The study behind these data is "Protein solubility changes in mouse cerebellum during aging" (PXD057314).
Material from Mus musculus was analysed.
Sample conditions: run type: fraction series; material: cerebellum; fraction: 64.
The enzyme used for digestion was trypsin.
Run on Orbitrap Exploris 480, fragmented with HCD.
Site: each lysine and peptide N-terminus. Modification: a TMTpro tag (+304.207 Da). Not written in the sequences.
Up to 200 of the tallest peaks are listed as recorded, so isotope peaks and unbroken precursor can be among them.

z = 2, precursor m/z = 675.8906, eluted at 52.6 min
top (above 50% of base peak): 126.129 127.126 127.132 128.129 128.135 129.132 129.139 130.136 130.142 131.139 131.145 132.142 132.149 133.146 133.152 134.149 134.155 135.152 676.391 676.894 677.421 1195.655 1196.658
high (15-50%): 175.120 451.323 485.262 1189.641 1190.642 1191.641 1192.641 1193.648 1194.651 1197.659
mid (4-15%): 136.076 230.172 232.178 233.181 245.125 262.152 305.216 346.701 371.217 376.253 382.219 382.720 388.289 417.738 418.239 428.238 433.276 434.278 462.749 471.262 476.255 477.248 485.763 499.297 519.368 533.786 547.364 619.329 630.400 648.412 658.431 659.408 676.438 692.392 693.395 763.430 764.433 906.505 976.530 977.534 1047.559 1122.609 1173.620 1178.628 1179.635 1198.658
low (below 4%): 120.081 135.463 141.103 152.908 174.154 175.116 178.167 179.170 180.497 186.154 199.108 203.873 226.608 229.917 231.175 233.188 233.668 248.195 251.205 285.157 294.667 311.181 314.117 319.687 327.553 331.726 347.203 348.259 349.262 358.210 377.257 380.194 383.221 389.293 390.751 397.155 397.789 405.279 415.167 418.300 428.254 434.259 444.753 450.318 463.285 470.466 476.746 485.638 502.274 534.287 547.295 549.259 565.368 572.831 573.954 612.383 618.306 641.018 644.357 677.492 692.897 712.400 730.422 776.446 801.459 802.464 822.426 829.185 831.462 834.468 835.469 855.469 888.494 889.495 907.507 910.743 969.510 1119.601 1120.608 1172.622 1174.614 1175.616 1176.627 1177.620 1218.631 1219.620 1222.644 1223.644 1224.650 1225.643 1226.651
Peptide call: ASSAAAAAALSR, highly likely
PTMs: only the fixed ones
Calculated mass: 1349.7588 Da
Precursor mass error: +5.8 ppm
Share of listed intensity explained: 55%
Protein match: E3 ubiquitin-protein ligase RNF169 (Rnf169, E9Q7F2)
Taxon: Mus musculus
Ion assignments:
175.12,y1
262.15,y2
730.42,y8
801.46,y9
888.49,y10
444.75,y10^2
376.25,b1
463.29,b2
692.39,b5
763.43,b6
834.47,b7
245.13,y2-NH3
358.21,y3-NH3
499.30,y5-H2O
348.26,a1
305.22,intact tag
126.13,reporter
127.13,reporter
127.13,reporter
128.13,reporter
128.14,reporter
129.13,reporter
129.14,reporter
130.14,reporter
130.14,reporter
131.14,reporter
131.15,reporter
132.14,reporter
132.15,reporter
133.15,reporter
133.15,reporter
134.15,reporter
134.16,reporter
135.15,reporter
377.26,b1+i
764.43,b6+i